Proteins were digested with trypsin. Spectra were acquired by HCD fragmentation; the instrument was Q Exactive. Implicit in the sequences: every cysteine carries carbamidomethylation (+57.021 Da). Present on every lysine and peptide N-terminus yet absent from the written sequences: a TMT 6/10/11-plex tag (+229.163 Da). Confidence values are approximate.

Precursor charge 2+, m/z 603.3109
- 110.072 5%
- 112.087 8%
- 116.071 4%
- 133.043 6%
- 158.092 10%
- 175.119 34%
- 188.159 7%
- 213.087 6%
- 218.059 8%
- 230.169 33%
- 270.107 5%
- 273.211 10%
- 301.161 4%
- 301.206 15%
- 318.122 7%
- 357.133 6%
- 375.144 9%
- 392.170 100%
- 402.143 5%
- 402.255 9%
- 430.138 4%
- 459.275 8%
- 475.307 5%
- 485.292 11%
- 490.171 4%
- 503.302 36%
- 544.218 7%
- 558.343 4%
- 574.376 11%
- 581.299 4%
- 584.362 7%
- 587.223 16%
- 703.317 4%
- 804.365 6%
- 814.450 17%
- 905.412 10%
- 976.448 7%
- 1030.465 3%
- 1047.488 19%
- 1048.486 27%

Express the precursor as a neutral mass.
The m/z less the proton mass (1.00728), all multiplied by 2, is 1204.607 Da.

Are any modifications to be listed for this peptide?
No reportable modification.

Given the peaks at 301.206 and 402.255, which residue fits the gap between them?
Peak-to-peak difference 101.049; matches threonine (T), residue mass 101.048.

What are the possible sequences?
ATTVPDGCR, confident

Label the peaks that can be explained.
  112.087 R-NH3 immonium
  133.043 C(cam) immonium
  158.092 y1-NH3
  175.119 y1
  213.087 internal PD
  218.059 internal GC
  230.169 whole tag
  270.107 internal PDG
  273.211 a1
  301.206 b1
  318.122 y2-NH3
  375.144 y3-NH3
  392.170 y3
  402.255 b2
  430.138 internal PDGC
  475.307 a3
  485.292 b3-H2O
  490.171 y4-NH3
  503.302 b3
  584.362 b4-H2O
  587.223 y5-NH3
  703.317 y6
  804.365 y7
  814.450 b6
  905.412 y8